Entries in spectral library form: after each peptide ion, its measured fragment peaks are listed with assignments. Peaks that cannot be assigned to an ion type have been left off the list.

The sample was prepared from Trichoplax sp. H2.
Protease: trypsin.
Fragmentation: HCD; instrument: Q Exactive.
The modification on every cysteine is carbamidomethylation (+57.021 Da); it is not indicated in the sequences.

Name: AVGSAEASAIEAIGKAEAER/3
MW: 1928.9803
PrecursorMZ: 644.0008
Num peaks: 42
143.118 100 a2
145.060 4 int(GS)
159.076 4 int(SA)
171.113 35 b2
173.092 3 int(AE-28)
175.119 9 y1
185.128 3 int(AI)
201.087 9 int(AE)
228.133 8 b3
244.129 2 int(VGS)
270.108 2 int(SAE-18)
272.125 5 int(AEA)
287.134 3 y2-17
288.118 3 int(SAE)
297.156 3 b4-18
315.167 3 b4
345.141 3 int(GSAE)
359.155 3 int(SAEA)
368.192 2 b5-18
375.198 6 y3
472.761 3 y9^2
504.240 4 y4
537.282 5 y10^2
575.277 11 y5
593.826 7 y11^2
629.341 5 y12^2
672.859 17 y13^2
703.372 4 y6
708.377 21 y14^2
760.394 29 y7
763.893 4 y15-18^2
772.897 22 y15^2
808.418 18 y16^2
851.937 6 y17^2
871.441 7 y18-18^2
873.473 12 y8
880.443 54 y18^2
944.516 17 y9
1073.557 26 y10
1186.642 13 y11
1257.669 6 y12
1344.719 7 y13
Confidence: 0.99

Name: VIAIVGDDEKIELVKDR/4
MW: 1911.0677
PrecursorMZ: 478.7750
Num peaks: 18
157.133 100 int(IA-28)
175.119 43 y1
185.128 36 int(IA)
185.165 98 a2
213.160 28 b2
284.196 5 b3
288.081 4 int(GDD)
290.145 8 y2
418.240 19 y3
505.937 16 y13^3
506.273 21 y13^3 iso1
517.308 8 y4
565.331 9 y9^2
622.842 9 y10^2
630.392 5 y5
708.869 51 y12^2
758.402 80 y13^2
872.516 6 y7
Confidence: 0.99

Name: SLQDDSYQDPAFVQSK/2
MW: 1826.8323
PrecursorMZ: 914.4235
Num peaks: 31
129.102 13 y1-18
130.086 3 y1-17
136.075 20 Y immonium
147.113 8 y1
173.128 69 a2
201.123 28 b2
216.135 3 y2-18
234.145 41 y2
242.152 4 int(LQ)
244.093 22 int(QD)
292.130 4 int(YQ)
316.165 5 int(PAF)
318.092 3 int(DDS)
329.182 14 b3
344.191 26 y3-18
345.177 20 y3-17
359.119 19 int(QDD)
362.202 46 y3
461.271 54 y4
543.295 4 int(PAFVQ)
559.238 4 b5
608.337 25 y5
679.376 4 y6
776.430 100 y7
805.358 6 y14-18^2
891.457 37 y8
1002.488 12 y9-17
1019.518 13 y9
1182.583 6 y10
1269.602 14 y11
1499.665 16 y13
Confidence: 0.99

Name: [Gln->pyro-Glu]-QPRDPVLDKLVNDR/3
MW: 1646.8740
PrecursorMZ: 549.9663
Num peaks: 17
175.119 100 y1
197.127 12 int(PV)
244.128 22 int(DK)
404.188 25 y3
480.219 96 b4
503.259 95 y4
564.312 26 b10-18^2
573.312 13 b10^2
577.270 26 b5
584.839 44 y10^2
616.342 86 y5
676.339 87 b6
744.433 22 y6
789.425 46 b7
859.460 49 y7
904.451 47 b8
972.539 46 y8
Confidence: 0.99

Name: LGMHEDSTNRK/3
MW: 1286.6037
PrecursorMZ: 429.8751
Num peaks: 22
104.053 11 M immonium
110.072 99 H immonium
129.102 100 y1-18
130.086 5 y1-17
147.113 10 y1
171.113 8 b2
303.171 20 y5^2
326.129 40 int(GMH)
329.495 10 y8^3
373.173 6 y9^3
382.136 5 int(HED)
392.178 8 y10^3
417.255 21 y3
439.216 6 b4
493.735 71 y8^2
518.304 26 y4
579.255 7 y10-17^2
587.767 71 y10^2
605.334 11 y5
720.358 21 y6
831.389 7 y7-18
849.409 47 y7
Confidence: 0.99

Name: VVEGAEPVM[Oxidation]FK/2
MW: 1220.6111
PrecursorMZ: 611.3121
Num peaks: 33
102.055 8 E immonium
129.102 4 y1-18
130.086 1 y1-17
147.112 5 y1
171.149 100 a2
187.071 2 int(EG)
199.144 40 b2
201.087 8 int(AE)
201.123 6 int(VE-28)
229.117 7 int(VE)
240.096 4 int(EGA-18)
258.108 6 int(EGA)
286.139 4 int(VEG)
294.180 4 y2
319.172 4 y5^2
328.184 1 b3
344.163 5 int(PVM[Oxidation])
357.174 6 int(VEGA)
377.219 2 y3-64
385.216 1 b4
387.150 1 int(EGAE)
441.220 8 y3
573.338 10 y5-64
637.338 27 y5
748.362 5 y6-18
766.372 5 y6
773.414 2 y7-64
830.440 8 y8-64
837.402 2 y7
894.440 12 y8
959.480 8 y9-64
1005.462 1 y9-18
1023.481 13 y9
Confidence: 0.99